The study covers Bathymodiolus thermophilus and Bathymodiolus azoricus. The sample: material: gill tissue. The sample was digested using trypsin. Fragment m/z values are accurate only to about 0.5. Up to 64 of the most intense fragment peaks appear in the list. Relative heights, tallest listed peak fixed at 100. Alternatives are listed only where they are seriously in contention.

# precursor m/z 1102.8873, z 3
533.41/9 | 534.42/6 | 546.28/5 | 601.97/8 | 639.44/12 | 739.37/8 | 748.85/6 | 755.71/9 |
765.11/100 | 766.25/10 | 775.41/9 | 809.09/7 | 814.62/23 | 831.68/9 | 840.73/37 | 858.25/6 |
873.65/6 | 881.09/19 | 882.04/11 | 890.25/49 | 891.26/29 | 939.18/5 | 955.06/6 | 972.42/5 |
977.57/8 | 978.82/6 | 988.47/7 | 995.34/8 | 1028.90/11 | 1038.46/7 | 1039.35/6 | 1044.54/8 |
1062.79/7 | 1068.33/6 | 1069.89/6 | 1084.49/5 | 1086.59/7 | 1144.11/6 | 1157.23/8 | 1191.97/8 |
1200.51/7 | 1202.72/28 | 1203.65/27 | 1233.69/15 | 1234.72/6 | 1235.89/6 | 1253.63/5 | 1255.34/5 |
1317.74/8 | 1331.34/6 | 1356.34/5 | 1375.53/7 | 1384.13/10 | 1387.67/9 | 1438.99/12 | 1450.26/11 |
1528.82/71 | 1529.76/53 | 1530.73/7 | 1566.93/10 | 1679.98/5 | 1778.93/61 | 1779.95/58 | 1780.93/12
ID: AVDAALGNAHITVNM[Oxidation]NAVPNDPQSPFITSGIR (90%)
PTMs: oxidation on M15
Chemical formula: C142H228N42O47S
Monoisotopic mass: 3305.6463 Da
Error: -1.9 ppm
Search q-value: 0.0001
Neutral mass: 3305.640 Da
Residues whose order the peaks leave open: A1-L6, G7-V13, N14-A17, P19-N20, P22-Q23, S24-F26, T28-I31
Peak assignments: 533.41 [y5], 601.97 [y11^2], 765.11 [y14^2], 775.41 [y7-H2O], 814.62 [y15^2], 831.68 [b17-H2O^2], 840.73 [b17^2], 881.09 [b18-H2O^2], 890.25 [b18^2], 977.57 [y9], 1202.72 [y11], 1233.69 [b13], 1234.72 [b13 iso1], 1253.63 [y23-H2O^2], 1317.74 [y12], 1331.34 [b26^2], 1384.13 [y26^2], 1387.67 [b27^2], 1528.82 [y14], 1529.76 [y14 iso1], 1566.93 [b31^2], 1679.98 [b17], 1778.93 [b18], 1779.95 [b18 iso1]